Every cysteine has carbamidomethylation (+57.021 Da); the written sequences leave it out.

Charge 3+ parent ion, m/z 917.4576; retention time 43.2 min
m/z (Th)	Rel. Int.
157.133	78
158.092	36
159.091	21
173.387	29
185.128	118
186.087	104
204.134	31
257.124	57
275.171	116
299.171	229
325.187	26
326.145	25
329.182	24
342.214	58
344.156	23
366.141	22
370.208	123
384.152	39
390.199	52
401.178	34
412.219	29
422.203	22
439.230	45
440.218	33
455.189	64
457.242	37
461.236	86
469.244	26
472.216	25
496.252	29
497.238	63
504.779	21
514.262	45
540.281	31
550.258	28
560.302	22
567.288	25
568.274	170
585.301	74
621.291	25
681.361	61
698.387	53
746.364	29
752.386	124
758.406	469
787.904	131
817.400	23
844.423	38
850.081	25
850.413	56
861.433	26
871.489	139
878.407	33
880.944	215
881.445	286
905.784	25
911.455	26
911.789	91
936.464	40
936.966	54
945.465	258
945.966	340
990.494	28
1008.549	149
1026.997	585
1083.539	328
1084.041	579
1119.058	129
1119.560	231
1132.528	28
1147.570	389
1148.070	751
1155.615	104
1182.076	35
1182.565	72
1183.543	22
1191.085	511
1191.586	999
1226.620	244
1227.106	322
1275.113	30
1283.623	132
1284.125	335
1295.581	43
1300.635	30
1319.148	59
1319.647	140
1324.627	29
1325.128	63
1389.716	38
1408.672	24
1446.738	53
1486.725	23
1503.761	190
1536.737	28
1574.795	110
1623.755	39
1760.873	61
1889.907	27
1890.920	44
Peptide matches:
#1 IANASGALYEWAGGYAFHLPTVADAGK - firm
Formula: C127H184N32O37 | Calculated monoisotopic mass: 2749.3500 Da | Error: +0.3 ppm | Intensity explained: 87% | Cleavages seen: 23 of 26 | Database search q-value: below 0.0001 | Protein: Uncharacterized protein (FEAC_09450, A0A0D8FVC6) | Residues: 643-669 | Taxon: Ferrimicrobium acidiphilum | Neutral mass: 2749.351 Da | Stretches of unproven order: Y15-A16, P20-T21, G26-K27
Labelled peaks:
  1191.586 y23 2+ isotope
  1148.070 y22 2+ isotope
  1026.997 y19 2+
  1084.041 y20 2+ isotope
  1191.085 y23 2+
  758.406 y8
  1147.570 y22 2+
  945.966 y18 2+ isotope
  1284.125 y25 2+ isotope
  1083.539 y20 2+
  881.445 y17 2+ isotope
  945.465 y18 2+
  1119.560 y21 2+ isotope
  299.171 b3
  880.944 y17 2+
  1503.761 y15
  568.274 b7-NH3
  1008.549 y10
  1319.647 y26 2+ isotope
  871.489 y9
  1283.623 y25 2+
  787.904 y16 2+
  1119.058 y21 2+
  752.386 y15 2+
  370.208 b4
  185.128 b2
  275.171 y3
  1574.795 y16
  1155.615 y11
  186.087 int AN
  911.789 precursor-NH3 3+
  461.236 y5
  157.133 a2
  585.301 b7
  1182.565 y23-NH3 2+
  497.238 b6-NH3
  1760.873 y17
  681.361 b8-NH3
  1319.148 y26 2+
  342.214 a4
  257.124 int ANA
  936.966 y18-H2O 2+ isotope
  1446.738 y14
  698.387 b8
  390.199 y4
  514.262 b6
  439.230 b5-H2O
  1890.920 y18 isotope
  936.464 y18-H2O 2+
  1389.716 y13
  844.423 b9-NH3
  457.242 b5
  158.092 int AN-CO
  1182.076 y23-H2O 2+
  440.218 b5-NH3
  204.134 y2
  1275.113 y25-NH3 2+
  496.252 b6-H2O
  990.494 b10
  1889.907 y18
  911.455 precursor-H2O 3+
  567.288 b7-H2O
  329.182 int SGAL
  344.156 int ANAS
  1486.725 y15-NH3
  560.302 y6
  159.091 immonium W
  504.779 y10 2+

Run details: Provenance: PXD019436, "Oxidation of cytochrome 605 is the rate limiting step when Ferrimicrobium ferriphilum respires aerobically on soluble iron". Sample from Ferrimicrobium acidiphilum DSM 19497. The sample was digested using trypsin. Which instrument and fragmentation? Orbitrap Fusion and HCD.